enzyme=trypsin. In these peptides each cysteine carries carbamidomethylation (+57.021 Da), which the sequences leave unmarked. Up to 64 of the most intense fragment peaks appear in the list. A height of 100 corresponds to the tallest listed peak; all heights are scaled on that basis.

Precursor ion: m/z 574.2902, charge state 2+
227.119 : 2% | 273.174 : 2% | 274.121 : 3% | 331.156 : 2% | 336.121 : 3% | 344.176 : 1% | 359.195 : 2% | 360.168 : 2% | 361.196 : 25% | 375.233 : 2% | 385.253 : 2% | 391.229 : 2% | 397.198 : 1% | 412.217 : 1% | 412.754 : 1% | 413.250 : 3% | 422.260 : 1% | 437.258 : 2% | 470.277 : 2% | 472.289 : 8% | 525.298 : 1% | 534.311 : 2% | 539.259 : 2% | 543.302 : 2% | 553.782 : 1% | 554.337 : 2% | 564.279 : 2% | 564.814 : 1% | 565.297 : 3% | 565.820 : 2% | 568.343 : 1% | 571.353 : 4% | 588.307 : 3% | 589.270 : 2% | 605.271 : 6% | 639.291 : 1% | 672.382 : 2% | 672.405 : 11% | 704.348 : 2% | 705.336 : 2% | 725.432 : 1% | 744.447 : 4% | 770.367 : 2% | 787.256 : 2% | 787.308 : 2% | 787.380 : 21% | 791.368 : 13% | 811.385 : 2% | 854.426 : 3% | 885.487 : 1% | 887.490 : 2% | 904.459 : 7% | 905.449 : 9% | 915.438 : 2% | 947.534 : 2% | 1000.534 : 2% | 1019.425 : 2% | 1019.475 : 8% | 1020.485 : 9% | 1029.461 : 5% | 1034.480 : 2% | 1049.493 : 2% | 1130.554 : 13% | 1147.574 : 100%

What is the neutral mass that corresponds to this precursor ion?
(m/z − 1.00728) × 2 = 1146.566 Da.

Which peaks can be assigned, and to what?
361.196 (y2 +WR), 605.271 (y4 +ED), 704.348 (y5 +V), 791.368 (y6 +S), 904.459 (y7 +L), 1019.475 (y8 +D), 787.380 (b7), 344.176 (y2-17), 525.298 (b5-18), 770.367 (b7-17), 1147.574 (parent), 1020.485 (y8 isotope)

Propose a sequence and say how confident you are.
1) KDLSVEDWR - 99%